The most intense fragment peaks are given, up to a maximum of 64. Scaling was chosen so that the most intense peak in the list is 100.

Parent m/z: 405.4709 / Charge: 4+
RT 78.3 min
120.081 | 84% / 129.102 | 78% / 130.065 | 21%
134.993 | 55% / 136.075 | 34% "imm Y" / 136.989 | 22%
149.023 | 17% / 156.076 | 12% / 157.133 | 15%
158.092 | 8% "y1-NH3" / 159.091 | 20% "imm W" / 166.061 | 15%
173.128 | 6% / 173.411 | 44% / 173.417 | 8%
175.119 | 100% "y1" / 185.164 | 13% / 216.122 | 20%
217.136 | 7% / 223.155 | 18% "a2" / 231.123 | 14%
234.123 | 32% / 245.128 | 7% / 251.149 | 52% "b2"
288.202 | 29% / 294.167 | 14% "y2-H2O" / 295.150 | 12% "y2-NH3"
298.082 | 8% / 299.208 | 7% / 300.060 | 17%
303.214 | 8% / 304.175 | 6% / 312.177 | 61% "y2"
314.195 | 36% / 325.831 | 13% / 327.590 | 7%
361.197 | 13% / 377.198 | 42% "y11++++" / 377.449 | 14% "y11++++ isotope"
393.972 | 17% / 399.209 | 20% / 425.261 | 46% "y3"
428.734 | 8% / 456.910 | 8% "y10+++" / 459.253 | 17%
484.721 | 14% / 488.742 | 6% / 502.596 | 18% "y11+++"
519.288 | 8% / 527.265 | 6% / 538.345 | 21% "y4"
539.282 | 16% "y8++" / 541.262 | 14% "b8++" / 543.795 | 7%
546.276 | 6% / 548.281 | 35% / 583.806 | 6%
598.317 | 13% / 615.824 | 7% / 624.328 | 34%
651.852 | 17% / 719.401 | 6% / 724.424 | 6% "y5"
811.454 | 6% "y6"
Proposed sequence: LHYKHESWLLHR
Confidence: confident
Not ruled out: none in contention
Formula: C76H111N23O17
Monoisotopic mass: 1617.8528 Da
Error: +1.0 ppm
Intensity explained: 38%
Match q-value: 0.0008
Precursor neutral mass: 1617.854 Da
Stretches of unproven order: Y3-K4, H5-E6

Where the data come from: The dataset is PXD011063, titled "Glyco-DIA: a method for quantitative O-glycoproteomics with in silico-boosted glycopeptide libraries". The biological source of the sample is Homo sapiens. Recorded for this sample: material: cells; extract: tryptic digest, VVA lectin enrichment (Tn glycopeptides). The enzyme used for digestion was trypsin. Fragment spectra were generated by HCD and measured on Orbitrap Fusion.